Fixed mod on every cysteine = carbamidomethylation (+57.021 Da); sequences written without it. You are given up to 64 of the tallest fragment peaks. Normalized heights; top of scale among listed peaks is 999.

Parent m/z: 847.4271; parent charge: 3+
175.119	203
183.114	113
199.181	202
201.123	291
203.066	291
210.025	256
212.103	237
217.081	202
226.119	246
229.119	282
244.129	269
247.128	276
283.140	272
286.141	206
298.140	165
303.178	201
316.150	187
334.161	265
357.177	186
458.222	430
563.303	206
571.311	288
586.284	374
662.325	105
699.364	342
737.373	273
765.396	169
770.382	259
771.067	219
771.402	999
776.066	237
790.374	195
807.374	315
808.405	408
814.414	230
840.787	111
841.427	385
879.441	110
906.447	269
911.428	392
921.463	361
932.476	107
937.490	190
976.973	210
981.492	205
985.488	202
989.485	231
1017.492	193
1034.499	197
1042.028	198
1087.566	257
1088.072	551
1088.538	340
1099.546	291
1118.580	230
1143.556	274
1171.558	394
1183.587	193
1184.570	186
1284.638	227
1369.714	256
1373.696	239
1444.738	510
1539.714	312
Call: VDKDLQSLEDILHQVEN[Deamidated]KTSEV
Confidence in the match: very strong, 98%
Next best: none close
Monoisotopic mass: 2539.2653 Da | Mass error: -2.3 ppm | Explained intensity: 40% | Source protein: Fibrinogen gamma chain (FGG, P02679) | Location: 62-83
Matched peaks: 229.119 y(2)-H2O, 247.128 y(2), 316.150 y(3)-H2O, 334.161 y(3), 357.177 internal DLQ, 458.222 b(4), 563.303 y(5), 571.311 b(5), 586.284 y(10)++, 699.364 b(6), 776.066 y(20)+++, 807.374 y(7), 841.427 p-H2O+++, 906.447 y(8), 921.463 y(16)++, 976.973 y(17)-NH3++, 985.488 y(17)++, 989.485 b(17)++, 1034.499 y(9), 1042.028 y(18)++, 1099.546 y(19)++, 1143.556 b(10), 1171.558 y(10), 1284.638 y(11), 1369.714 b(12)

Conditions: Organism: Homo sapiens. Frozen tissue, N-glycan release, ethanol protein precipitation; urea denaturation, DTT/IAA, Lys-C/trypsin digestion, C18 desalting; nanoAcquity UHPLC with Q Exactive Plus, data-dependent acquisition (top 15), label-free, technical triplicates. The sample: material: lung tissue; clinical group: adjacent non-malignant lung tissue; method: nanoLC-MS/MS, Q Exactive Plus, data-dependent, label-free. MS/MS fragmentation: HCD.